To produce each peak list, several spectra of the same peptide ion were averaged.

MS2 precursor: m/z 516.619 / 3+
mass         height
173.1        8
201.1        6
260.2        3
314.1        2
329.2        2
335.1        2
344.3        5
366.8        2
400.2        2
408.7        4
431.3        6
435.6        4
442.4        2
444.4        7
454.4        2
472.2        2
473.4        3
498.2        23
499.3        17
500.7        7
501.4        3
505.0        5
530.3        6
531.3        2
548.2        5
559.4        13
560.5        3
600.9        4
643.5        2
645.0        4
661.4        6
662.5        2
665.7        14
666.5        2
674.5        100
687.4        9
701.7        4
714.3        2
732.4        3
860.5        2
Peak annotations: 173.1 -> a(2) | 201.1 -> b(2) | 260.2 -> y(2) | 344.3 -> y(6)^2 | 366.8 -> b(7)^2 | 408.7 -> y(7)^2 | 431.3 -> b(8)^2 | 444.4 -> y(8)^2 | 500.7 -> y(9)^2 | 530.3 -> b(5)-H2O | 531.3 -> b(5)-H2O 13C | 548.2 -> b(5) | 559.4 -> y(5) | 560.5 -> y(5) 13C | 600.9 -> y(11)^2 | 645.0 -> b(12)^2 | 661.4 -> b(6) | 662.5 -> b(6) 13C | 665.7 -> y(12)-H2O^2 or y(12)-NH3^2 | 674.5 -> y(12)^2 | 687.4 -> y(6) | 732.4 -> b(7)
ID: SIFSILAEQANNLK, probability 99%
Modified residues: none
Formula: C69H114N18O22
Theoretical neutral mass: 1546.8355 Da
Backbone bonds with an ion: 8 of 13

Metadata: The sample originates from Plasmodium falciparum. For these spectra the fragmentation method was CID. MS2 resolution: low (0.5 m/z tolerance).